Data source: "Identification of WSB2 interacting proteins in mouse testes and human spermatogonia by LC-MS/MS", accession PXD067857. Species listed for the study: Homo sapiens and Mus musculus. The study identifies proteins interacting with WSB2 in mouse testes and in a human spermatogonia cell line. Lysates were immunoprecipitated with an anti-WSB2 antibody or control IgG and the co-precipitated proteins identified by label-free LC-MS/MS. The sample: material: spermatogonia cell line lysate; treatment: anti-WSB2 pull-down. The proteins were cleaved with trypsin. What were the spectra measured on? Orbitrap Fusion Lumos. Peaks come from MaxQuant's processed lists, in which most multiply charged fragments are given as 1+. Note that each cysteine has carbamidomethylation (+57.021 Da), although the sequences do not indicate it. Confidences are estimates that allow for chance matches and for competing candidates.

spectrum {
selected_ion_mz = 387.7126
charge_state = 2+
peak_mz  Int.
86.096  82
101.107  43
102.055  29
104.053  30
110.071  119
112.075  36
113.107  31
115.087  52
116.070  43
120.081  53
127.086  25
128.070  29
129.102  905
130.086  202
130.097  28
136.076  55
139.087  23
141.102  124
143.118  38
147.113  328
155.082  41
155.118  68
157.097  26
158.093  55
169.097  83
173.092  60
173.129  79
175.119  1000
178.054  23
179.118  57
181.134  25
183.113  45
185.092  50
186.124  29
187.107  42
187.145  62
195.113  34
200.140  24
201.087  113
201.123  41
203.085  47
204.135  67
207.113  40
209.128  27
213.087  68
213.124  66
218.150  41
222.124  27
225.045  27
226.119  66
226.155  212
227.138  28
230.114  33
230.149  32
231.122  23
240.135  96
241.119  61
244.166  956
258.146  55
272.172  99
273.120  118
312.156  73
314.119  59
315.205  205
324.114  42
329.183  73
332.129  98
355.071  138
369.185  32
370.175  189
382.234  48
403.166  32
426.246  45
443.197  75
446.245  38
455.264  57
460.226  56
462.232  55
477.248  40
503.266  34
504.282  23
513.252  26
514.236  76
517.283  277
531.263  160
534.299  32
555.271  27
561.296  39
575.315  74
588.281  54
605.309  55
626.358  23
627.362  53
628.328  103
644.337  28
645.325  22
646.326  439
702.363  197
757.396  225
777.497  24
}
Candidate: KPSM[+15.9949]APK (firm, 98%)
Modifications: oxidation on M4
Calculated monoisotopic mass: 773.4106 Da
Precursor error: +0.1 ppm
Bond coverage: 6 of 6
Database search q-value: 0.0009
Protein's organism: Mus musculus
Precursor neutral mass: 773.411 Da
Matched peaks: a1 (101.107), Imm-M (104.053), y1-H2O (129.102), y1-NH3 (130.086), y1 (147.113), b2-NH3 (209.128), b2 (226.155), y2-NH3 (227.138), y2 (244.166), int PSM[+15.9949]-H2O (314.119), y3 (315.205), int PSM[+15.9949] (332.129), int PSM[+15.9949]A (403.166), b4-NH3 (443.197), b4 (460.226), y4 (462.232), a5 (503.266), b5-H2O (513.252), b5-NH3 (514.236), b5 (531.263), y6 (646.326)